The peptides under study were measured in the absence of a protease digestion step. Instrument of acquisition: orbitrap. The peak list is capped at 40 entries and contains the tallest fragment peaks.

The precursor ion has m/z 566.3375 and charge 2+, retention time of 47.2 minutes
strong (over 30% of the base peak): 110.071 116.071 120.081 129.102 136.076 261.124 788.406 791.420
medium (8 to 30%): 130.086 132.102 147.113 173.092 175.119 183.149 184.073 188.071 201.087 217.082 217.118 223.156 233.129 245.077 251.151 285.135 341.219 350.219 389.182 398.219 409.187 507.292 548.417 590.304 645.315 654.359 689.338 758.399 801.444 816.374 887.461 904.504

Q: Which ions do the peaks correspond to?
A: [(147.113, "y1 +K"), (507.292, "y4 +FNV"), (654.359, "y5 +F"), (791.420, "y6 +H"), (904.504, "y7 +L"), (129.102, "y1-H2O"), (130.086, "y1-NH3"), (350.219, "int. VLH"), (398.219, "int. LHF"), (409.187, "int. FFN"), (110.071, "H immonium"), (120.081, "F immonium")]

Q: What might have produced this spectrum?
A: KVLHFFNVK, very strong, 99%